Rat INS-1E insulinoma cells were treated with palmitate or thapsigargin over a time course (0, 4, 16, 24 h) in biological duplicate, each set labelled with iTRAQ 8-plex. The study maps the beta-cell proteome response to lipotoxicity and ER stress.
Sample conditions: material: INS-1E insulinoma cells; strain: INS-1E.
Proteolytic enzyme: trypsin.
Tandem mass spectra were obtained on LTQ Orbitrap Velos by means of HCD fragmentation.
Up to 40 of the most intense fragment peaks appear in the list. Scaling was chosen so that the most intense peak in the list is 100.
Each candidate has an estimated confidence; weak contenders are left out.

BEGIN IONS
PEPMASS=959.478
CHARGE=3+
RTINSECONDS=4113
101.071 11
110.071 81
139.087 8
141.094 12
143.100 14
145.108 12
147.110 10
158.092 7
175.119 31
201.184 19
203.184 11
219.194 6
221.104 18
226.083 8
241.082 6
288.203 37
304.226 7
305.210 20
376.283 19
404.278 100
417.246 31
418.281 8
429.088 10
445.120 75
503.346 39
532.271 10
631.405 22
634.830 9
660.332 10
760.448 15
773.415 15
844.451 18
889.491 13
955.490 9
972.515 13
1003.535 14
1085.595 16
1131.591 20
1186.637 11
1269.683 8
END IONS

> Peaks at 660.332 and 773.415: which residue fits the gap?
Between the peaks lies a gap of 113.083, matching leucine or isoleucine (L/I), for which the residue mass is 113.084.

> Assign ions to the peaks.
175.119 -> y1 | 288.203 -> y2 | 417.246 -> y3 | 532.271 -> y4 | 660.332 -> y5 | 773.415 -> y6 | 844.451 -> y7 | 972.515 -> y8 | 1085.595 -> y9 | 1186.637 -> y10 | 404.278 -> b1 | 503.346 -> b2 | 631.405 -> b3 | 760.448 -> b4 | 889.491 -> b5 | 1003.535 -> b6 | 1131.591 -> b7 | 634.830 -> b8++ | 158.092 -> y1-NH3 | 955.490 -> y8-NH3 | 1269.683 -> y11-CH4SO | 376.283 -> a1 | 101.071 -> immonium Q | 110.071 -> immonium H | 305.210 -> cleaved tag

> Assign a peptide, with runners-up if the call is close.
(itraq8)-VVQEENQHM(ox)QM(ox)TIQALQDELR
Reliability: high

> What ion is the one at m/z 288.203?
The ion y2 gives the peak at m/z 288.203; it corresponds to the last 2 residues (LR), charge 1+.

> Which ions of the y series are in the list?
y1, y2, y3, y4, y5, y6, y7, y8, y9 and y10.

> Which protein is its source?
ELKS/Rab6-interacting/CAST family member 1 (Erc1, Q811U3, Rattus norvegicus), residues 217 to 237.

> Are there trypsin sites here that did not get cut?
None present.